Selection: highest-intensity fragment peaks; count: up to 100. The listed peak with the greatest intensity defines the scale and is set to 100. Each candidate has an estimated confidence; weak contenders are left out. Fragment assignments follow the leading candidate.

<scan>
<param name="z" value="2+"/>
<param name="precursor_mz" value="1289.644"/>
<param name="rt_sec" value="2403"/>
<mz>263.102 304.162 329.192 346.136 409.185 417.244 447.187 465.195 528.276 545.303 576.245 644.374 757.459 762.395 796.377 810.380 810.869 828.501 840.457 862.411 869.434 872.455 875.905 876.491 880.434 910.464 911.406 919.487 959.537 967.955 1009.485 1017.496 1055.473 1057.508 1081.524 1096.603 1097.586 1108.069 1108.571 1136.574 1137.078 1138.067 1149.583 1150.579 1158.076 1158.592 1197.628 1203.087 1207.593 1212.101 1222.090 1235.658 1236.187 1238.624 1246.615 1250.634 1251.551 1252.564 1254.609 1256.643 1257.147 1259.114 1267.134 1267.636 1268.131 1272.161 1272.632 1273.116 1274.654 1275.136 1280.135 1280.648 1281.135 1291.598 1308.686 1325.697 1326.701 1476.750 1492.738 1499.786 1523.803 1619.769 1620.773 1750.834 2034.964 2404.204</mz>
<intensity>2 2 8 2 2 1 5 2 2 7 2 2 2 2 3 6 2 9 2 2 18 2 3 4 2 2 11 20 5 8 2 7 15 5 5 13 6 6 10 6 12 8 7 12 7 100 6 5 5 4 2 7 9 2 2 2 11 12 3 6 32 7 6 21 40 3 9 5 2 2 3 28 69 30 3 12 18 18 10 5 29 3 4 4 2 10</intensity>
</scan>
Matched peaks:
304.162	y2
417.244	y3
545.303	y4
644.374	y5
757.459	y6
828.501	y7
959.537	y8
1096.603	y9
1197.628	y10
1325.697	y11
1523.803	y13
762.395	y13(2+)
840.457	y14(2+)
919.487	y16(2+)
1108.069	y19(2+)
1158.592	y20(2+)
263.102	b2
465.195	b4
1055.473	b9
1619.769	b14
810.380	b14(2+)
875.905	b15(2+)
911.406	b16(2+)
967.955	b17(2+)
1017.496	b18(2+)
1081.524	b19(2+)
1138.067	b20(2+)
2404.204	b21
528.276	y4-NH3
1308.686	y11-NH3
1149.583	y20-H2O(2+)
1207.593	y21-NH3(2+)
346.136	b3-H2O
447.187	b4-H2O
1280.648	prec-H2O(2+)
1281.135	prec-NH3(2+)
1108.571	y19(2+) M+1
1326.701	y11 M+1
1620.773	b14 M+1
Peptide call: FDTTFESARPTQTHMALVQLER (high)
PTMs: none; Elemental formula: C112H176N32O36S; Matched intensity: 55%; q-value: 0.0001; Protein match: NAD-dependent protein deacylase sirtuin-6 (SIRT6, Q8N6T7); Location: 82-103; Species: Homo sapiens; Precursor neutral mass: 2577.273 Da; Residues whose order the peaks leave open: F1-D2, F5-E6, S7-A8, P10-T11

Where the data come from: The material is from Homo sapiens. Paclitaxel-arrested 293T cells lysed, anti-FLAG immunoprecipitation, SDS-PAGE, in-gel tryptic digestion; nano-LC C18 120 min gradient, Q Exactive HF-X DDA, ion trap CID MS/MS; Sequest HT/Proteome Discoverer and SAINT scoring. Experimental condition: strain: HEK293T; material: cells; treatment: paclitaxel (mitotic arrest); time: mitosis; medium: DMEM with 10% fetal bovine serum; extract: anti-FLAG immunoprecipitation, in-gel digest. enzyme=trypsin. Fragmentation: HCD.